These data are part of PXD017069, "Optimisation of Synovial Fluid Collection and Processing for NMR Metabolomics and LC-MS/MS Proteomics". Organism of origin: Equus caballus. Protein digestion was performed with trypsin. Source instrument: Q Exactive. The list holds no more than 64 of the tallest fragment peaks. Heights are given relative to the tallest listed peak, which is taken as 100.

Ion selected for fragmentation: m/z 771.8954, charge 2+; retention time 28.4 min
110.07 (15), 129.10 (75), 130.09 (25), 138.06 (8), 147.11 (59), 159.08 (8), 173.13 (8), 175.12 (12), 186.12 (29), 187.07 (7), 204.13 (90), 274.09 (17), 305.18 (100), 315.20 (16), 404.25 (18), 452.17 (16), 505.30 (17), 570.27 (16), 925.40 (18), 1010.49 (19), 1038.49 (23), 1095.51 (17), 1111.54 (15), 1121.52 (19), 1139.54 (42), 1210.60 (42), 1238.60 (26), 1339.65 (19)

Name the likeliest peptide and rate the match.
GESYRGTSSITVTGK (99%)

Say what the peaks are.
y1-H2O (129.10) | y1-NH3 (130.09) | y1 (147.11) | a2 (159.08) | y2-H2O (186.12) | b2 (187.07) | y2 (204.13) | y3 (305.18) | y4 (404.25) | y5 (505.30) | b11++ (570.27) | b9 (925.40) | a10 (1010.49) | b10 (1038.49) | a11 (1111.54) | b11-H2O (1121.52) | b11 (1139.54) | a12 (1210.60) | b12 (1238.60) | b13 (1339.65)